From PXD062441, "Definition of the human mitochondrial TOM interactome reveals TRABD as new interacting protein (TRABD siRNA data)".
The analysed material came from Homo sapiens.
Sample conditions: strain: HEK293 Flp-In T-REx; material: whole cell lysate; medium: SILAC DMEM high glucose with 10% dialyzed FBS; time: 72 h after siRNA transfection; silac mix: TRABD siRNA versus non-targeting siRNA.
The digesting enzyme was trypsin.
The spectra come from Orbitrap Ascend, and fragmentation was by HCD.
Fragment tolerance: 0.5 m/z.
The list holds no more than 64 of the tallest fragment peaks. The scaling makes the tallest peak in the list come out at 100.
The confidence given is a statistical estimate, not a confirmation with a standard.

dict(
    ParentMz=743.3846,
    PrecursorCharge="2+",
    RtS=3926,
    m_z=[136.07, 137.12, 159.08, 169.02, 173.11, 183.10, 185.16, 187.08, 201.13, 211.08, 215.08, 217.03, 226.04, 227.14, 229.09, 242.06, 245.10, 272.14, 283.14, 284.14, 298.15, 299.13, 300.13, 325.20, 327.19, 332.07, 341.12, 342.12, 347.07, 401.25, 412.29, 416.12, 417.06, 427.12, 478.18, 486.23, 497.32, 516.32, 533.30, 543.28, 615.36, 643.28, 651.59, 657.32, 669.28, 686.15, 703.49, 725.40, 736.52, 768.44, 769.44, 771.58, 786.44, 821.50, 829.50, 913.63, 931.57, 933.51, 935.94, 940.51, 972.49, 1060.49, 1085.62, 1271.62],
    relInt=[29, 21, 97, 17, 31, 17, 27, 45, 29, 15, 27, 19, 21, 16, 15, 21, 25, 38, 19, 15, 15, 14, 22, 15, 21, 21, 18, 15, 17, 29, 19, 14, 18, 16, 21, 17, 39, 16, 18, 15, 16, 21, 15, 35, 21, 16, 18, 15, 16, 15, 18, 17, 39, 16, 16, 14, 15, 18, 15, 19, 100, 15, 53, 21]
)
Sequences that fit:
#1 TLWIWEC[Carbamidomethyl]GITAK[Label:13C(6)15N(2)] | 0.99
Modifications: carbamidomethylation on C7 and a heavy SILAC label on K12 | Monoisotopic mass: 1484.7577 Da | Error: -2.1 ppm | Explained intensity: 39% | Cleavages seen: 8 of 11 | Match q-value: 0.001 | Protein: Ribonuclease inhibitor (RNH1, P13489) | Protein positions: 260-271 | Order not fixed by the main ion series: T1-L2, G8-I9, A11-K12
Identified fragments:
159.08  immonium W
187.08  a2
215.08  b2
226.04  y2
327.19  y3
401.25  b3
486.23  a4
497.32  y5
543.28  y9 2+
657.32  y6
786.44  y7
829.50  b6
972.49  y8
1085.62  y9
1271.62  y10